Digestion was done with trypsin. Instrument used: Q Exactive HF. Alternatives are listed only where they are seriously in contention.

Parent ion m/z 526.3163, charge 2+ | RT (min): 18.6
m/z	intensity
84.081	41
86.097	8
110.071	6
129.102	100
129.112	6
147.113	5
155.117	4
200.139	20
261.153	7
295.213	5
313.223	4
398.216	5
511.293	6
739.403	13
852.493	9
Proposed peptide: AKLLDLHNK
Estimated confidence: 50%
Competing matches: AKILDIHNK 50%
Precursor neutral mass: 1050.618 Da
Ion assignments (best match): y1 = 147.11, y2 = 261.15, y3 = 398.22, y4 = 511.29, y6 = 739.40, y7 = 852.49, b2 = 200.14, b3 = 313.22, y1-H2O = 129.10, b3-H2O = 295.21, immonium K-NH3 = 84.08, immonium L/I = 86.10, immonium H = 110.07